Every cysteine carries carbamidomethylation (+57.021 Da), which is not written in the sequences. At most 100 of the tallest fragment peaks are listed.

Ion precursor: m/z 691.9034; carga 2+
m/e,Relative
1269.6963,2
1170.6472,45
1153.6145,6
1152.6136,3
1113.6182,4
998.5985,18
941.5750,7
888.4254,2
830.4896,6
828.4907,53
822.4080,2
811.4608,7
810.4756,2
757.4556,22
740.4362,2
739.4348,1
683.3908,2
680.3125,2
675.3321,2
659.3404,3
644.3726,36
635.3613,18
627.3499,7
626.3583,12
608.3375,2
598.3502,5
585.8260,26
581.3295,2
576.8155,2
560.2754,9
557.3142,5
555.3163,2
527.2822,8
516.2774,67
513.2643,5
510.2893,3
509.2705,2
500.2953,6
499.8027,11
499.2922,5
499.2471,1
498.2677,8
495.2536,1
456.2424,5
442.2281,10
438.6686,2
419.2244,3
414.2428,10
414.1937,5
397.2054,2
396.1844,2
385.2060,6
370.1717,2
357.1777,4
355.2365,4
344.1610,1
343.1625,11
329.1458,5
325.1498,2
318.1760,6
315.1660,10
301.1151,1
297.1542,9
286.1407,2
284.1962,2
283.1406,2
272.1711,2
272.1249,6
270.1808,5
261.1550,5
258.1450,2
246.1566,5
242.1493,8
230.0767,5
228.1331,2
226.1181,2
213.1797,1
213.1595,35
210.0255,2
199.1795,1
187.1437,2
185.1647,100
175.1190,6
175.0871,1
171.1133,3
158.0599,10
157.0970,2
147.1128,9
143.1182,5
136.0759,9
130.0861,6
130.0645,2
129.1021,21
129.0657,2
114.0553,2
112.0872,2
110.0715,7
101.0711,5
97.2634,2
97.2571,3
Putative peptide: IVGDGIAIKPTGNK [99%]
Chemical formula: C61H107N17O19; Calculated mass: 1381.7929 Da; Mass error: -0.5 ppm; Intensity explained: 75%; Cleavages seen: 13 of 13; Precursor neutral mass: 1381.792 Da; Stretches of unproven order: none
Fragment annotation: 147.1128 -> y1 | 261.1550 -> y2 | 318.1760 -> y3 | 419.2244 -> y4 | 516.2774 -> y5 | 644.3726 -> y6 | 757.4556 -> y7 | 828.4907 -> y8 | 941.5750 -> y9 | 998.5985 -> y10 | 499.8027 -> y10^2 | 1113.6182 -> y11 | 557.3142 -> y11^2 | 1170.6472 -> y12 | 585.8260 -> y12^2 | 635.3613 -> y13^2 | 213.1595 -> b2 | 270.1808 -> b3 | 385.2060 -> b4 | 442.2281 -> b5 | 555.3163 -> b6 | 739.4348 -> b8 | 129.1021 -> y1-18 | 130.0861 -> y1-17 | 498.2677 -> y5-18 | 499.2471 -> y5-17 | 627.3499 -> y6-17 | 740.4362 -> y7-17 | 810.4756 -> y8-18 | 811.4608 -> y8-17 | 1153.6145 -> y12-17 | 576.8155 -> y12-18^2 | 608.3375 -> b7-18 | 185.1647 -> a2 | 683.3908 -> prec-17^2 | 143.1182 -> int(GI-28) | 157.0970 -> int(VG) | 171.1133 -> int(GI) | 230.0767 -> int(GDG) | 242.1493 -> int(GIA) | 272.1249 -> int(VGD) | 286.1407 -> int(DGI) | 329.1458 -> int(VGDG) | 343.1625 -> int(GDGI) | 355.2365 -> int(GIAI) | 357.1777 -> int(DGIA) | 370.1717 -> int(PTGN)

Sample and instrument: Enzymatic digestion was performed using trypsin. Method used for fragmentation: HCD.